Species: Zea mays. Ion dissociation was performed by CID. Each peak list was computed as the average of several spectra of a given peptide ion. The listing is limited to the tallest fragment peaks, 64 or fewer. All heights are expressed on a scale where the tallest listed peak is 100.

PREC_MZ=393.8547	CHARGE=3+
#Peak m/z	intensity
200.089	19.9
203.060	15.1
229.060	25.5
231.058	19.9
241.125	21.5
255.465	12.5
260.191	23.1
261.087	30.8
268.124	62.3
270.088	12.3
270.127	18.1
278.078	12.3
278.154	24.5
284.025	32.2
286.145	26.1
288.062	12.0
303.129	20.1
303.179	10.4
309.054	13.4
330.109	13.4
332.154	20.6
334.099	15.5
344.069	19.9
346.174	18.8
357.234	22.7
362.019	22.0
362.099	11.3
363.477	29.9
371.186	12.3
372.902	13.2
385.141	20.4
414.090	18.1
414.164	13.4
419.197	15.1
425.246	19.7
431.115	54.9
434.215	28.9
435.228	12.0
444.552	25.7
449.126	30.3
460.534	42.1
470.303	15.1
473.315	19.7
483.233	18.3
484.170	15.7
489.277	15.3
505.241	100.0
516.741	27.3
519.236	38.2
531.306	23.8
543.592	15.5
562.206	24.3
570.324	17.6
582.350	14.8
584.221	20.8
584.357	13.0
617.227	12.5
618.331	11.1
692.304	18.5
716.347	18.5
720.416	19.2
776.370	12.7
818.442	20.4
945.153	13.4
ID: DDMSILAMQR - 0.99
Calculated mass: 1178.5424 Da | Share of listed intensity explained: 26% | Bonds covered: 7 of 9 | Species: Zea mays
Peak assignments:
- a2, 203.060
- b2, 231.058
- y2-17, 286.145
- y2, 303.179
- a3, 334.099
- b3, 362.099
- b4-18, 431.115
- y3, 434.215
- b4, 449.126
- y4, 505.241
- b5, 562.206
- y5, 618.331
- y7, 818.442